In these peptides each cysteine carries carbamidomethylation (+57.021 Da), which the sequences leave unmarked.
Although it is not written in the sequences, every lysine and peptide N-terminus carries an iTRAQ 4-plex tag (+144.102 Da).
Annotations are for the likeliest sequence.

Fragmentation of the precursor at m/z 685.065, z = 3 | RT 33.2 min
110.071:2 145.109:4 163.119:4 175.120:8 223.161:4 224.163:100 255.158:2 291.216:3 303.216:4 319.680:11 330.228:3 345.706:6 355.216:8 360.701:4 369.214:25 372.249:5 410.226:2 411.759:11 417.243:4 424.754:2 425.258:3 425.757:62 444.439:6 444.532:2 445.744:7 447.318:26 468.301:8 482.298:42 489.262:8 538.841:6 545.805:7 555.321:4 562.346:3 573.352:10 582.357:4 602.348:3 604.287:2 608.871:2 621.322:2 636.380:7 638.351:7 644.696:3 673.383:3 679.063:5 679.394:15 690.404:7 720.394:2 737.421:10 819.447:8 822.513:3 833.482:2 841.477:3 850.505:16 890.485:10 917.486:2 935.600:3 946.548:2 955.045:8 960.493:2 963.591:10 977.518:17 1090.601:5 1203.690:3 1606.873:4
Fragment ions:
y1 +R: 175.120
y2 +K: 447.318
y2^2: 224.163
y3 +D: 562.346
y4 +Q: 690.404
y4^2: 345.706
y5 +E: 819.447
y5^2: 410.226
y6 +A: 890.485
y6^2: 445.744
y7 +S: 977.518
y7^2: 489.262
y8 +I: 1090.601
y8^2: 545.805
y9 +L: 1203.690
y9^2: 602.348
y13^2: 841.477
b2 +AR: 372.249
b3^2 +H: 255.158
b4 +E: 638.351
b4^2: 319.680
b5 +V: 737.421
b5^2: 369.214
b6 +L: 850.505
b6^2: 425.757
b7 +L: 963.591
b7^2: 482.298
b8^2 +I: 538.841
b9^2 +S: 582.357
b13: 1606.873
y4-17: 673.383
y7-17: 960.493
b4-17: 621.322
b5-17: 720.394
b5-17^2: 360.701
b6-17: 833.482
b6-17^2: 417.243
b9-18^2: 573.352
b10-18^2: 608.871
a6: 822.513
a7: 935.600
precursor-18^3: 679.063
precursor-17^3: 679.394
immonium H: 110.071
cleaved tag: 145.109
Top hit: ARHEVLLISAEQDKR
ID confidence: very strong
Elemental formula: C83[13C]6H153N27[15N]2O26 | Calculated mass: 2052.1684 Da | Matched intensity: 85% | Backbone bonds with an ion: 13 of 14 | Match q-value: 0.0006 | Observed mass: 2052.173 Da | Residues whose order the peaks leave open: A1-R2

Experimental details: The sample was taken from Homo sapiens. iTRAQ 4-plex labelled peptides from HCT116 clones, SCX fractionation, reversed-phase LC-MS/MS on LTQ Orbitrap Velos with HCD (and CID) fragmentation. Recorded for this sample: strain: HCT116; material: cells; health: colorectal cancer; itraq mix: metastatic clone (116, 117) vs non-metastatic parent clone (114, 115). Cleaved with trypsin. Source instrument: LTQ Orbitrap Velos.